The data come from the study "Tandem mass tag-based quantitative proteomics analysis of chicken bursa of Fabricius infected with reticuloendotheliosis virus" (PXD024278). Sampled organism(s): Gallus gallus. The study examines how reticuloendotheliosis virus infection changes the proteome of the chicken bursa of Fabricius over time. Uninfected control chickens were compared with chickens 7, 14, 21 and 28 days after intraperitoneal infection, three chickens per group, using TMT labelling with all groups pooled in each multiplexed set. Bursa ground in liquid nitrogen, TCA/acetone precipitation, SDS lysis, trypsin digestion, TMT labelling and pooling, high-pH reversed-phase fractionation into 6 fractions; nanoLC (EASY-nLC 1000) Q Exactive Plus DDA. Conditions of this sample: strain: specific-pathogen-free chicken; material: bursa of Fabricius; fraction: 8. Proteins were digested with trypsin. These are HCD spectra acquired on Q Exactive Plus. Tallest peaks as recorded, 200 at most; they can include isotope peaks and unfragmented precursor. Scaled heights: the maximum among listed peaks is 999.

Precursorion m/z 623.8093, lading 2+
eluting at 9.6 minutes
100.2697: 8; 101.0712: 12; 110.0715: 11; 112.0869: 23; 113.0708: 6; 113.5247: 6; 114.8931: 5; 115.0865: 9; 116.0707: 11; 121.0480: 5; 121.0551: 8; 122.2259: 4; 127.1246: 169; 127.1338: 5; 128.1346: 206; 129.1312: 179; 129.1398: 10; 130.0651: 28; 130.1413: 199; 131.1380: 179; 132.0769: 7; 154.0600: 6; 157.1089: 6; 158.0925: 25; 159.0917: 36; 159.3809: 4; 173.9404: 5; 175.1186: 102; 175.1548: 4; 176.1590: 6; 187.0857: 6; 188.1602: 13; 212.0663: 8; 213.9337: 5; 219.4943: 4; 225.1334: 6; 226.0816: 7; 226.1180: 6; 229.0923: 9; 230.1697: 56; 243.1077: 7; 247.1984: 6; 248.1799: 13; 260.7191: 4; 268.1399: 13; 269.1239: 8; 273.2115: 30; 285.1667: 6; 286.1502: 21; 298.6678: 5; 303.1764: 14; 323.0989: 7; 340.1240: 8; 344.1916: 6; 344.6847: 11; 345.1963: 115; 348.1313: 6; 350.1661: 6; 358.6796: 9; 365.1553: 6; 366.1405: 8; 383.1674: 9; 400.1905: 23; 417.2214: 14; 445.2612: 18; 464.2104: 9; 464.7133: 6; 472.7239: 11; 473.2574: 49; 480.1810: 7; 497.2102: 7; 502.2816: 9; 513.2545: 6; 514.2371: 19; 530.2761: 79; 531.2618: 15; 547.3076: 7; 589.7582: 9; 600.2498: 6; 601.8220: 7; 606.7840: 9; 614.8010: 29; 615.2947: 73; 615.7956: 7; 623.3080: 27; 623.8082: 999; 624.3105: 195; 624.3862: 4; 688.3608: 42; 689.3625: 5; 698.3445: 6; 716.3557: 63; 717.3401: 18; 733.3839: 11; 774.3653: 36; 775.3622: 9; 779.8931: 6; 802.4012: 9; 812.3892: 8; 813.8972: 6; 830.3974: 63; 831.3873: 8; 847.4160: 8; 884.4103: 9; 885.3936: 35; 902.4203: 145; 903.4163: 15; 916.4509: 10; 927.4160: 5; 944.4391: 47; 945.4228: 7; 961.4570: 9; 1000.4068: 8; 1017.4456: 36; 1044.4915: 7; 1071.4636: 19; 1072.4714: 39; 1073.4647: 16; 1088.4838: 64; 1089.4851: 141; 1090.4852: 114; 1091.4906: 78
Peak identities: y1 at 175.1186 | y2 at 303.1764 | y3 at 417.2214 | y4 at 531.2618 | y5 at 717.3401 | y6 at 774.3653 | y7 at 902.4203 | b1 at 345.1963 | b2 at 473.2574 | b3 at 530.2761 | b4 at 716.3557 | b5 at 830.3974 | b6 at 944.4391 | y1-18 at 157.1089 | y1-17 at 158.0925 | y2-18 at 285.1667 | y2-17 at 286.1502 | y3-17 at 400.1905 | y4-17 at 514.2371 | y7-17 at 885.3936 | b3-17 at 513.2545 | b4-18 at 698.3445 | b5-18 at 812.3892 | b6-17 at 927.4160 | a2 at 445.2612 | a3 at 502.2816 | a4 at 688.3608 | a5 at 802.4012 | a6 at 916.4509 | parent-18(2+) at 614.8010 | parent-17(2+) at 615.2947 | parent(2+) at 623.8082 | int(NN) at 229.0923 | int(NQ) at 243.1077 | imm(Q) at 101.0712 | imm(R-17) at 112.0869 | imm(W) at 159.0917 | intact tag at 230.1697 | tag reporter at 127.1246 | tag reporter at 127.1338 | tag reporter at 128.1346 | tag reporter at 129.1312 | tag reporter at 129.1398 | tag reporter at 130.1413 | tag reporter at 131.1380 | parent-17(2+) M+1 at 615.7956 | parent(2+) M+1 at 624.3105 | a4 M+1 at 689.3625 | y6 M+1 at 775.3622 | y7 M+1 at 903.4163
Putative peptide: (tmt)-DQGWNNQR
Confidence: 0.99
Intensity explained: 77%
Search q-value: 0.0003
Species: Gallus gallus
Order not fixed by the main ion series: none